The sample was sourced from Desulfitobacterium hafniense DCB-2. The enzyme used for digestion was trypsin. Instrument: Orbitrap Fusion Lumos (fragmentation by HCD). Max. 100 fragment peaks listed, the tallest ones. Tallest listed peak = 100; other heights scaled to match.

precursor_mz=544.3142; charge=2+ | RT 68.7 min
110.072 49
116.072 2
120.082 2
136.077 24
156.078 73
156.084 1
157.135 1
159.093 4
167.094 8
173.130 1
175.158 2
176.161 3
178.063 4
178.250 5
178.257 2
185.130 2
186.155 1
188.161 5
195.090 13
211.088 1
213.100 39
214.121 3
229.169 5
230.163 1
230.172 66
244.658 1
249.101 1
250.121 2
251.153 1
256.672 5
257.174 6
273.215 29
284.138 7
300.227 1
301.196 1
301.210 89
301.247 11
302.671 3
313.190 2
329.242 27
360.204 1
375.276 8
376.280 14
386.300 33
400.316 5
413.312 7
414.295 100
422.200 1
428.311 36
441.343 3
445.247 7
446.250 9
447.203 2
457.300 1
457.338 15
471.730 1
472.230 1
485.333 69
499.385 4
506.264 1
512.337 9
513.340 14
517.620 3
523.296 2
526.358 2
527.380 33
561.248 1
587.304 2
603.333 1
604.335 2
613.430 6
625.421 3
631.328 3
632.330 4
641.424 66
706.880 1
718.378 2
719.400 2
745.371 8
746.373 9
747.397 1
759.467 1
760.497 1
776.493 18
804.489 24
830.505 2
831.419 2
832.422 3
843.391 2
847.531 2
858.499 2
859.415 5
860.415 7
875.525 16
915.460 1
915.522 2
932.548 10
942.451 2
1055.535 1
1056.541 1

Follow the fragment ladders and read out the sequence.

Given a precursor m/z of 544.3142 and a charge of 2+, the neutral mass equals 1086.614 Da.

y series, read from the C-terminus, beginning at water plus a proton (19.018):
y1 156.078: +137.060 = H
y2 213.100: +57.022 = G
y3 284.138: +71.038 = A
y4 447.203: +163.065 = Y
y5 561.248: +114.045 = N
Going from the last y ion to the whole peptide (MH+): 526.37 = residues left unassigned

b ions: N-terminus first, starting mass one proton (1.007):
b1 329.242: +328.235 = V with the terminal +229.16
b2 428.311: +99.069 = V
b3 527.380: +99.069 = V
b4 641.424: +114.044 = N
b5 804.489: +163.065 = Y
b6 875.525: +71.036 = A
b7 932.548: +57.023 = G
From the end of the b ladder to the whole peptide (MH+, less water): 137.06 = H

Assigned peptide [TMT6plex]-VVVNYAGH, theoretical mass 1086.602 Da.

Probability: 0.99
Fragment ions:
- y1, 156.078
- b4, 641.424
- cleaved tag, 230.172
- immonium H, 110.072
- y2, 213.100
- b2, 428.311
- b3, 527.380
- b1, 329.242
- immonium Y, 136.077
- b5, 804.489
- a5, 776.493
- b6, 875.525
- y2-H2O, 195.090
- a1, 301.247
- b7, 932.548
- y3, 284.138
- a4, 613.430
- a2, 400.316
- a3, 499.385
- a6, 847.531
- y4, 447.203
- b7-NH3, 915.522
- b6-NH3, 858.499
- int VVN, 313.190
- y5, 561.248